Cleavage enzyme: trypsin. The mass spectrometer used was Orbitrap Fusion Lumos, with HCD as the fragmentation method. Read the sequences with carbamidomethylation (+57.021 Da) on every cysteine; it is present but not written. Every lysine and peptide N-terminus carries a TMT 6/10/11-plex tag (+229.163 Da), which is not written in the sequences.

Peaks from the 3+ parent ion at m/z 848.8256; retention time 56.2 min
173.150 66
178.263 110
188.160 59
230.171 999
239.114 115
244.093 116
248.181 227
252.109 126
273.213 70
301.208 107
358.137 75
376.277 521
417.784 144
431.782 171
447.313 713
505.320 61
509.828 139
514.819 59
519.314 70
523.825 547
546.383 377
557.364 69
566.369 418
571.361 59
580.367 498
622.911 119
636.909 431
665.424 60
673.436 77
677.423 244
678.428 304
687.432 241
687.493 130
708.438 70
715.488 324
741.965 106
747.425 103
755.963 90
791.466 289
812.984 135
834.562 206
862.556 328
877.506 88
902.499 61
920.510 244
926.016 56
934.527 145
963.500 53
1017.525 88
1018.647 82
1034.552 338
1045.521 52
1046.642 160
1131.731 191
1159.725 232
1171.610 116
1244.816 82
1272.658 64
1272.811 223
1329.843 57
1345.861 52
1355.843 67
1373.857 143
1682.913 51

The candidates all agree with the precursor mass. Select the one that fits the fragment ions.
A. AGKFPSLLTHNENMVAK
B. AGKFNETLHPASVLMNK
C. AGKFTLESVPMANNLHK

Option A, AGKFPSLLTHNENMVAK. Matches among the b and y ions: 26 for A, 6 for B and 6 for C.

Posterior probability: 0.99
Ion assignments: 376.277 is y1 +K, 447.313 is y2 +A, 546.383 is y3 +V, 677.423 is y4 +M, 791.466 is y5 +N, 920.510 is y6 +E, 1034.552 is y7 +N, 1171.610 is y8 +H, 1272.658 is y9 +T, 1682.913 is y13, 301.208 is b1 +A, 715.488 is b3 +GK, 862.556 is b4 +F, 431.782 is b4++, 1046.642 is b6 +PS, 523.825 is b6++, 1159.725 is b7 +L, 580.367 is b7++, 1272.811 is b8 +L, 636.909 is b8++, 1373.857 is b9 +T, 687.432 is b9++, 755.963 is b10++ +H, 812.984 is b11++ +N, 877.506 is b12++ +E, 934.527 is b13++ +N, 902.499 is y6-H2O, 1017.525 is y7-NH3, 514.819 is b6-H2O++, 571.361 is b7-H2O++, 1355.843 is b9-H2O, 678.428 is b9-H2O++, 926.016 is b13-NH3++, 273.213 is a1, 687.493 is a3, 834.562 is a4, 1018.647 is a6, 1131.731 is a7, 1244.816 is a8, 1345.861 is a9, 239.114 is internal TH, 244.093 is internal NE, 252.109 is internal HN, 358.137 is internal NEN, 230.171 is tag ion